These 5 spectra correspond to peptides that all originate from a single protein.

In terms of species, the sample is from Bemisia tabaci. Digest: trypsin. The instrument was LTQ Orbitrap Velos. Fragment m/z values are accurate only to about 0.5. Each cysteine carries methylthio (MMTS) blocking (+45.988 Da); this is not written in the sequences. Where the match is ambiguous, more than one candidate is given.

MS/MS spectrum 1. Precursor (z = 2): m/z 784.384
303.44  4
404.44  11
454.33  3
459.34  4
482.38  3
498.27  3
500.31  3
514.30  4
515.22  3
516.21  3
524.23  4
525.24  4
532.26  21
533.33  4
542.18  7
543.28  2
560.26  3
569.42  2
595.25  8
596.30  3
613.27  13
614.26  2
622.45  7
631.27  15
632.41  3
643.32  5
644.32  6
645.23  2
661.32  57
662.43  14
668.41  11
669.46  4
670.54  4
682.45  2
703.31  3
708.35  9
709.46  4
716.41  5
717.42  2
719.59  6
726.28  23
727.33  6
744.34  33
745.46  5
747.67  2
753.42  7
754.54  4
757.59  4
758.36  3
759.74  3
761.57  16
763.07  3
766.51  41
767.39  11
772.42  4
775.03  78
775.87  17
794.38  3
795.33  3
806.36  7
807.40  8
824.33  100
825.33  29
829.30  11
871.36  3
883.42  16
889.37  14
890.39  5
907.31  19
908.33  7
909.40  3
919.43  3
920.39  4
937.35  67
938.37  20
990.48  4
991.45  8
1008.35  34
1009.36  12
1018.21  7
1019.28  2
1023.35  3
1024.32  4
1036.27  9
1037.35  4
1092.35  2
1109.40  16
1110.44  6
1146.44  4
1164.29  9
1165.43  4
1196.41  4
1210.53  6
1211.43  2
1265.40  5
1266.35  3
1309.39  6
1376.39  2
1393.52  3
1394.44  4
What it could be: {"LDETTALYEQTQR": "very high, 99%"}
Peak labels:
  459.34 b4
  514.30 y4-18
  532.26 y4
  533.33 y4 iso1
  542.18 b5-18
  543.28 b5-18 iso1
  560.26 b5
  613.27 b6-18
  614.26 b6-18 iso1
  631.27 b6
  632.41 b6 iso1
  643.32 y5-18
  644.32 y5-17
  645.23 y5-17 iso1
  661.32 y5
  662.43 y5 iso1
  726.28 b7-18
  727.33 b7-18 iso1
  744.34 b7
  745.46 b7 iso1
  775.03 precursor-18^2
  806.36 y6-18
  807.40 y6-17
  824.33 y6
  825.33 y6 iso1
  889.37 b8-18
  890.39 b8-18 iso1
  907.31 b8
  908.33 b8 iso1
  919.43 y7-18
  920.39 y7-17
  937.35 y7
  938.37 y7 iso1
  990.48 y8-18
  991.45 y8-17
  1008.35 y8
  1009.36 y8 iso1
  1036.27 b9
  1037.35 b9 iso1
  1109.40 y9
  1110.44 y9 iso1
  1146.44 b10-18
  1164.29 b10
  1165.43 b10 iso1
  1210.53 y10
  1211.43 y10 iso1
  1265.40 b11
  1266.35 b11 iso1
  1393.52 b12

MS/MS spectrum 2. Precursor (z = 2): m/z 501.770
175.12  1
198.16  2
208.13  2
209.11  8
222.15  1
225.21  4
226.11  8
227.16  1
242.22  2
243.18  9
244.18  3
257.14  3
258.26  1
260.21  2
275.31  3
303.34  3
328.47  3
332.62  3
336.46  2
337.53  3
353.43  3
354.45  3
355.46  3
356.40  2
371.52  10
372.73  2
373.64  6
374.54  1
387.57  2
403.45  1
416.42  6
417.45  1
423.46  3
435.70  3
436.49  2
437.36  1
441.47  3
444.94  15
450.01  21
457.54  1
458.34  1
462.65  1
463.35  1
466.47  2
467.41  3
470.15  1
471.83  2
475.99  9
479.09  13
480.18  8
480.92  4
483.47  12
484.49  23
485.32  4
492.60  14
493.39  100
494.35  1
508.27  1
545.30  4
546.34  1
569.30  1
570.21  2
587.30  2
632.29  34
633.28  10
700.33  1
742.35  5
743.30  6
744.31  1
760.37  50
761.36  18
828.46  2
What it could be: {"NKQSELQR": "very high, 99%"}
Peak labels:
  225.21 b2-18
  226.11 b2-17
  243.18 b2
  303.34 y2
  416.42 y3
  417.45 y3 iso1
  444.94 y7^2
  492.60 precursor-18^2
  545.30 y4
  546.34 y4 iso1
  587.30 b5
  632.29 y5
  633.28 y5 iso1
  742.35 y6-18
  743.30 y6-17
  744.31 y6-17 iso1
  760.37 y6
  761.36 y6 iso1
  828.46 b7

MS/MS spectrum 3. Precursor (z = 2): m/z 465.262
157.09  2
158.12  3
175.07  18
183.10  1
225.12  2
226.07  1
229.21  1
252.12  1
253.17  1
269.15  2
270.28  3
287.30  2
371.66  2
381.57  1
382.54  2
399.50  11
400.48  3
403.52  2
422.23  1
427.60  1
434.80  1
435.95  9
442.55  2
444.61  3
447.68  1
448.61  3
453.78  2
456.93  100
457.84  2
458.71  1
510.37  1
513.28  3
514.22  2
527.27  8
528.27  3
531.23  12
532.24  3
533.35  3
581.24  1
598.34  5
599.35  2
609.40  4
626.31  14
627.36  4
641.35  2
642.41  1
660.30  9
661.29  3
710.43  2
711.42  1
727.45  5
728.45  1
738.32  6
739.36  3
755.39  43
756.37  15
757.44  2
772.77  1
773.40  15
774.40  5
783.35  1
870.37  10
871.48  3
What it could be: {"RLEQVER": "very high, 99%"}
Peak labels:
  157.09 y1-18
  158.12 y1-17
  175.07 y1
  270.28 b2
  513.28 y4-18
  527.27 b4
  528.27 b4 iso1
  531.23 y4
  532.24 y4 iso1
  598.34 a5
  609.40 b5-17
  626.31 b5
  627.36 b5 iso1
  660.30 y5
  661.29 y5 iso1
  727.45 a6
  738.32 b6-17
  739.36 b6-17 iso1
  755.39 b6
  773.40 y6
  774.40 y6 iso1

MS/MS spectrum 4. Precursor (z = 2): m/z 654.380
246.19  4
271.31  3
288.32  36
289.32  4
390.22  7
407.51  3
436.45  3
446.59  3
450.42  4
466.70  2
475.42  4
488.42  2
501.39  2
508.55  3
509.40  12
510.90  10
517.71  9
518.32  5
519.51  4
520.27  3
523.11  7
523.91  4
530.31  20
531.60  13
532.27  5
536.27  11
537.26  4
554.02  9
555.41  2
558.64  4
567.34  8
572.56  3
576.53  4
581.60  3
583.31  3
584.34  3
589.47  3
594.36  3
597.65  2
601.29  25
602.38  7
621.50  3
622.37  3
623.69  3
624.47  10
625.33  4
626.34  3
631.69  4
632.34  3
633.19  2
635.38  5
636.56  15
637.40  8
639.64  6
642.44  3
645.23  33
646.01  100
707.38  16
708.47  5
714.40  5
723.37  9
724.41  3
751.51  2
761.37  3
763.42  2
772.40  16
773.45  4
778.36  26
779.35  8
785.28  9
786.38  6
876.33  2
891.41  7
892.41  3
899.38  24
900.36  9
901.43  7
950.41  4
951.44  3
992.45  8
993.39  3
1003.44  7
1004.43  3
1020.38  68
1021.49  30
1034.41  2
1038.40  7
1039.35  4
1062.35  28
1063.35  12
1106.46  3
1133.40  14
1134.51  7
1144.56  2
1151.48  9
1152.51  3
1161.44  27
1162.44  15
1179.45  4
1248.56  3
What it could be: {"RLHELEIELR": "high, 90%"}
Peak labels:
  288.32 y2
  390.22 b3-17
  510.90 b8^2 or y8-18^2
  518.32 b4-18
  530.31 y4
  536.27 b4
  537.26 b4 iso1
  632.34 b5-17
  645.23 precursor-18^2
  761.37 b6-17
  772.40 y6
  773.45 y6 iso1
  778.36 b6
  779.35 b6 iso1
  891.41 b7
  892.41 b7 iso1
  1003.44 b8-17
  1004.43 b8-17 iso1
  1020.38 b8
  1021.49 b8 iso1
  1133.40 b9
  1151.48 y9
  1152.51 y9 iso1

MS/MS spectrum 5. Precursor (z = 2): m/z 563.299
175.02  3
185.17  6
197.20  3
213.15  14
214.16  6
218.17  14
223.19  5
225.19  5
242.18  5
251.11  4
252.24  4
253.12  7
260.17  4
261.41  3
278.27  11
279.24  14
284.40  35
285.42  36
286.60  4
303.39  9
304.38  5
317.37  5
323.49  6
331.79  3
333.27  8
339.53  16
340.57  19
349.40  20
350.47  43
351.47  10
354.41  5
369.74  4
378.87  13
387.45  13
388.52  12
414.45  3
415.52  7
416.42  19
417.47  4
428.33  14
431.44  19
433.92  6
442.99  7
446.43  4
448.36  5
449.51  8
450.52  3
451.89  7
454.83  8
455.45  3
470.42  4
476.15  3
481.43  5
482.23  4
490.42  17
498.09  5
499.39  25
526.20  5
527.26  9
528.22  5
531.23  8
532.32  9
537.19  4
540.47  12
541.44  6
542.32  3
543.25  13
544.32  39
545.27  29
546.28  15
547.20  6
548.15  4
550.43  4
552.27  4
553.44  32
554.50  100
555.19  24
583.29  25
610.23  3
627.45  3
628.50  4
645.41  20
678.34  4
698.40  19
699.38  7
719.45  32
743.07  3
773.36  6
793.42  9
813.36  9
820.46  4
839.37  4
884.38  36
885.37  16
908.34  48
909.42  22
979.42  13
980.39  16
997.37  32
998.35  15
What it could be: {"KLADDLHDAK": "very high, 99%"}
Peak labels:
  218.17 y2
  225.19 b2-17
  242.18 b2
  285.42 a3
  333.27 y3
  428.33 b4
  454.83 b8^2
  490.42 b9^2 or y9-18^2
  499.39 y9^2
  526.20 b5-17
  543.25 b5
  554.50 precursor-18^2
  583.29 y5
  698.40 y6
  699.38 y6 iso1
  793.42 b7
  813.36 y7
  884.38 y8
  885.37 y8 iso1
  908.34 b8
  909.42 b8 iso1
  979.42 b9
  980.39 y9-17
  997.37 y9
  998.35 y9 iso1

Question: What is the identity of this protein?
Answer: Uncharacterized protein (BEMITA_LOCUS10626, A0A9P0AJV3).

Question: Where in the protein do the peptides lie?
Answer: RLEQVER (29-35), LDETTALYEQTQR (44-56), NKQSELQR (60-67), KLADDLHDAK (88-97), RLHELEIELR (106-115).

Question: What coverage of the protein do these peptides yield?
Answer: That is 48 of 171 residues, so 28%.